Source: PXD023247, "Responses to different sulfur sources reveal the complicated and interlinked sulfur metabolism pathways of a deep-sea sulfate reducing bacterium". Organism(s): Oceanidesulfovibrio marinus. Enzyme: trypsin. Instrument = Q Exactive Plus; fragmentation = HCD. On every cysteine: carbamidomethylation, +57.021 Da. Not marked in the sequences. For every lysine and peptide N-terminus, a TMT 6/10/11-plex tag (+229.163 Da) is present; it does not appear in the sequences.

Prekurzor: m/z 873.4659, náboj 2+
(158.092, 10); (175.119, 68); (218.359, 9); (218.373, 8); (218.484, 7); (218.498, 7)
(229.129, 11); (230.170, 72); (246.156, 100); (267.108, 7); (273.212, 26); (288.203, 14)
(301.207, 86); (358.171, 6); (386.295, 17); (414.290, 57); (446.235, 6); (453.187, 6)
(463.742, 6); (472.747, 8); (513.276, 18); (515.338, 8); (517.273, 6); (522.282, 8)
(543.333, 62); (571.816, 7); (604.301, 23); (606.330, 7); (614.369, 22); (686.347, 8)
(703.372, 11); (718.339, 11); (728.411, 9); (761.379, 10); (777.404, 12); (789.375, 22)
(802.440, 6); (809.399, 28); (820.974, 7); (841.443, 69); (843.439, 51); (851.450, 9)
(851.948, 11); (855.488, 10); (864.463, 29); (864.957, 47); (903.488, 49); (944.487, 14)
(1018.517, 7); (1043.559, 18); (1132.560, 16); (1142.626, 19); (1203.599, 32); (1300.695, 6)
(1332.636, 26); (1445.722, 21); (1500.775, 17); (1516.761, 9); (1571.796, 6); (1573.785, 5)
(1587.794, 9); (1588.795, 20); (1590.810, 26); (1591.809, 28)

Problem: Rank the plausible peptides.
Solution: AIEANDTVVSAAEAR, probability 99%

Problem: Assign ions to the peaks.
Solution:
158.09 y1-NH3
175.12 y1
229.13 y2-NH3
230.17 intact tag
246.16 y2
273.21 a1
301.21 b1
358.17 y3-NH3
386.30 a2
414.29 b2
446.24 y4
515.34 a3
517.27 y5
543.33 b3
604.30 y6
614.37 b4
686.35 y7-NH3
703.37 y7
728.41 b5
802.44 y8
843.44 b6
864.46 parent-H2O++
864.96 parent-NH3++
903.49 y9
944.49 b7
1018.52 y10
1043.56 b8
1132.56 y11
1142.63 b9
1203.60 y12
1300.70 b11
1332.64 y13
1445.72 y14
1500.78 b13
1571.80 b14

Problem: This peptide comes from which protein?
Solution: IS3 family transposase (E8L03_16310, A0ABX6NIB8), residues 70 to 84 (not unique: other genes encoding it, 1).